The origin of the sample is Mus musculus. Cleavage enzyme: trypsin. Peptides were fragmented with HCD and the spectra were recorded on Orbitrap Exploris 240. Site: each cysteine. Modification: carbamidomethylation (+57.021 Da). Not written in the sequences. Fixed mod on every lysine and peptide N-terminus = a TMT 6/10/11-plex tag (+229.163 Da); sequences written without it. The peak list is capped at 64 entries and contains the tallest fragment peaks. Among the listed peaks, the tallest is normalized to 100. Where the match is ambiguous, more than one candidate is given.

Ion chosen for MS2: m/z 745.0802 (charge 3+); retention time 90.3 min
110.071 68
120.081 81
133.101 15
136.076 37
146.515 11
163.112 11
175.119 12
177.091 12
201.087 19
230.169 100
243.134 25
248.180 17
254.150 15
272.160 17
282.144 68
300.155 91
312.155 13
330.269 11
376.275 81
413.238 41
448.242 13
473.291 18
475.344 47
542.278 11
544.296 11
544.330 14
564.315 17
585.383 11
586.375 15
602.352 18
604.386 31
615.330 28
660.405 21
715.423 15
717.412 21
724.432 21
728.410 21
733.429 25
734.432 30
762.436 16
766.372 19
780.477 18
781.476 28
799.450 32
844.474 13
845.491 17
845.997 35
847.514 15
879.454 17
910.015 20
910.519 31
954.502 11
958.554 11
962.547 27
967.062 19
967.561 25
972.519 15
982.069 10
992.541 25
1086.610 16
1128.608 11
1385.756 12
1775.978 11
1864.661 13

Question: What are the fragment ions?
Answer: 230.169 -> tag ion | 120.081 -> imm. F | 799.450 -> b(6) | 615.330 -> b(4) | 992.541 -> y(8) | 728.410 -> b(5) | 766.372 -> y(6) | 879.454 -> y(7) | 564.315 -> y(4) | 175.119 -> y(1) | 544.296 -> b(3) | 1128.608 -> b(9)

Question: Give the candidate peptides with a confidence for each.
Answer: ANEALAIDTLLISDELFR [99%]

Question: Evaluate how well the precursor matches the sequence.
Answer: The computed m/z is 745.0808; the error is therefore -0.8 ppm.

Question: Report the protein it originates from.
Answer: Protein pelota homolog (Pelo, Q80X73), residues 302 to 319.

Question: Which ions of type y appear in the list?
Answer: y1, y4, y6, y7 and y8.